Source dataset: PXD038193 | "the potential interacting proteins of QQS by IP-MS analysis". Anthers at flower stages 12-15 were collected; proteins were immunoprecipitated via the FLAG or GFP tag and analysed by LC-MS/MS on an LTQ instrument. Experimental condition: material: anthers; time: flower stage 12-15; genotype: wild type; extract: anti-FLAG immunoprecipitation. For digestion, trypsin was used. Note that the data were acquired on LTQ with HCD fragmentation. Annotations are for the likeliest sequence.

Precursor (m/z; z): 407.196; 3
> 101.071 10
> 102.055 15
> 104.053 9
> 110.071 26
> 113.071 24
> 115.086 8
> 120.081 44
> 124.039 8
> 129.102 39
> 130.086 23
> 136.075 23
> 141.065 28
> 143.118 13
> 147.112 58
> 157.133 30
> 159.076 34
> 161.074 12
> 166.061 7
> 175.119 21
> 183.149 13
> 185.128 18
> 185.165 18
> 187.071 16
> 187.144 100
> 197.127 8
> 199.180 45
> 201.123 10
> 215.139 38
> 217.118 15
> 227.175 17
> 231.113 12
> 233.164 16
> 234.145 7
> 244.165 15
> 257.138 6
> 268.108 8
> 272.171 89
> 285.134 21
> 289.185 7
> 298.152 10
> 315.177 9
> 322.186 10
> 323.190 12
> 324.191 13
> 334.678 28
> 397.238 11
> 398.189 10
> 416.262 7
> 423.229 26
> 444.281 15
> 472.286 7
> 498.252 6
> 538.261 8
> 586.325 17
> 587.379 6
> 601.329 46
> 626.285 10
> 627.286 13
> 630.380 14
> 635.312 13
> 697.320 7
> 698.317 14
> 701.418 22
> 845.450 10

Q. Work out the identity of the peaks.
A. y1 147.11, y4 498.25, y5 635.31, y7 845.45, y7^2 423.23, b2 187.07, y1-H2O 129.10, y1-NH3 130.09, a2 159.08, imm E 102.06, imm M 104.05, imm H 110.07, imm Y 136.08

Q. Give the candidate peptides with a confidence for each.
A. GEGMPLHYSTK (very strong)

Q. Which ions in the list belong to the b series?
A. b2.

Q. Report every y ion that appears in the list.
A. y1, y4, y5 and y7.

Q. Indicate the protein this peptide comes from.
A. DnaJ protein ERDJ3B (ERDJ3B, Q9LZK5), residues 307 to 317; number of other genes with the same peptide: 1.